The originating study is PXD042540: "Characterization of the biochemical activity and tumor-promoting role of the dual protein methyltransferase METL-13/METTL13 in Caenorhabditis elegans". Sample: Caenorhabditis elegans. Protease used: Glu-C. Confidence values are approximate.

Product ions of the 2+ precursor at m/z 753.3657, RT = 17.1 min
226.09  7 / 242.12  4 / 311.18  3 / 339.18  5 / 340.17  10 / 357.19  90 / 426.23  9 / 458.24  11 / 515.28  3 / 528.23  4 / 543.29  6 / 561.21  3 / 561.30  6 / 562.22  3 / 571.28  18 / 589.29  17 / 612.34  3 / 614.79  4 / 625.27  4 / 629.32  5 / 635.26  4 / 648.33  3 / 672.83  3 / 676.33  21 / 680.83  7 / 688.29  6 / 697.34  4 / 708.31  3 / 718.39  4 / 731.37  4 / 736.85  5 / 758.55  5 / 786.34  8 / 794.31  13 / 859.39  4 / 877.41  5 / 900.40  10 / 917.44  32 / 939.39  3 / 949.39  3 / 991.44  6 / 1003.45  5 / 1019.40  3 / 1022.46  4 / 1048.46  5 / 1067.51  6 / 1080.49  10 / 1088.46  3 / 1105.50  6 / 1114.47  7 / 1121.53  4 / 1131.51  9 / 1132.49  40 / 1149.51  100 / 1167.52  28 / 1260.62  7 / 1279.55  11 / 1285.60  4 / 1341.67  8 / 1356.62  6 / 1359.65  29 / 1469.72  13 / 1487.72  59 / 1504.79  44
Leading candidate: GAPLSYSSNNGTPQI
Posterior probability: 0.99
PTMs: none | Chemical formula: C64H100N18O24 | Error: +0.7 ppm | Matched intensity: 47% | Bonds covered: 8 of 14 | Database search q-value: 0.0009 | Protein: RRM domain-containing protein (hrpc-1, Q9TZI2) | Location: 353-367 | Observed mass: 1504.717 Da
Fragment assignments: b5 (426.23); y5 (515.28); a6 (561.30); b6-H2O (571.28); b6 (589.29); y6 (629.32); a7 (648.33); b7 (676.33); b9-H2O (859.39); b9 (877.41); y9-NH3 (900.40); y9 (917.44); b10 (991.44); b11 (1048.46); y10 (1080.49); b12-H2O (1131.51); b12-NH3 (1132.49); b12 (1149.51); y11 (1167.52); b14-H2O (1356.62); y13-H2O (1359.65)